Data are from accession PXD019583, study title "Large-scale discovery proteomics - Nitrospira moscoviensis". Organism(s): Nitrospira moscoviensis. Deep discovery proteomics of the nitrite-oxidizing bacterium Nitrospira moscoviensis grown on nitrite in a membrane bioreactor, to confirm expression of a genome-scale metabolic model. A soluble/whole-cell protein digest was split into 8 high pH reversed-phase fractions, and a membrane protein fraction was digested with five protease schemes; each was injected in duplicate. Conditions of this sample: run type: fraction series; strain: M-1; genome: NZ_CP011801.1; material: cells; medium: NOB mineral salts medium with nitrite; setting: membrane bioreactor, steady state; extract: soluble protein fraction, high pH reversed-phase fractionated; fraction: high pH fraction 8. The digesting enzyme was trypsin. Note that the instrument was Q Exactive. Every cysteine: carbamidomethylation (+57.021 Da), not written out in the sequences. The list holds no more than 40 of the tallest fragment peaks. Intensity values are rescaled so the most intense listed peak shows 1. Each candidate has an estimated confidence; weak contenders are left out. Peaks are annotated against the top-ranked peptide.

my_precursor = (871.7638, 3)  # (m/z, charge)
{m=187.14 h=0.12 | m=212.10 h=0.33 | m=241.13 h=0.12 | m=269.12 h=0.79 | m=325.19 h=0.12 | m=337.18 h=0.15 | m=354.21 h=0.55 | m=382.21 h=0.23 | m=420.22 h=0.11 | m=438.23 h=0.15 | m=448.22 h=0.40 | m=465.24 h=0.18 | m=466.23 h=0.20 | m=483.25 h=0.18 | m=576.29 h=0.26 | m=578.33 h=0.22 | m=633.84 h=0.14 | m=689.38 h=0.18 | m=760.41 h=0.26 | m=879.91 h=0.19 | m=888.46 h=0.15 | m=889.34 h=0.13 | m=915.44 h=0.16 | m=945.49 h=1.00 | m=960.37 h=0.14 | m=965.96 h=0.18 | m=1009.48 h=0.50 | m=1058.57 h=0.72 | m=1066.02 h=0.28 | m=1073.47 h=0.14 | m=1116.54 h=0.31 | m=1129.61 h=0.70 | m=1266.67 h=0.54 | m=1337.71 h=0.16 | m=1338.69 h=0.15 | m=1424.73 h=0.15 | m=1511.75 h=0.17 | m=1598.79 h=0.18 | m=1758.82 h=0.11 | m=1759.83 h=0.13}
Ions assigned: y4 576.29 | y5 +L 689.38 | y6 +A 760.41 | y7 +Q 888.46 | y8 +G 945.49 | y9 +L 1058.57 | y10 +A 1129.61 | y11 +H 1266.67 | y11 2+ 633.84 | y12 +A 1337.71 | y13 +S 1424.73 | y14 +S 1511.75 | y15 +S 1598.79 | y16 +C 1758.82 | y16 2+ 879.91 | y17 2+ +A 915.44 | y18 2+ +T 965.96 | y19 2+ +S 1009.48 | y20 2+ +I 1066.02 | y21 2+ +T 1116.54 | b3 +GPN 269.12 | b4 +L 382.21 | b5 +T 483.25 | b5-H2O 465.24 | b5-NH3 466.23 | b6-H2O 578.33 | a3 241.13 | a4 354.21 | internal-PN 212.10 | internal-PNL 325.19 | y16 isotope 1759.83
Hits: {"GPNLTISTACSSSAHALGQALQCIR": "very high"}
Molecular formula: C107H181N35O37S2; Theoretical neutral mass: 2612.2799 Da; Precursor error: -4.0 ppm; Matched intensity: 86%; From protein: 3-oxoacyl-[acyl-carrier-protein] synthase 2 (fabF, A0A0K2GCE9); Protein positions: 158-182; Residues whose order the peaks leave open: G1-N3, Q22-R25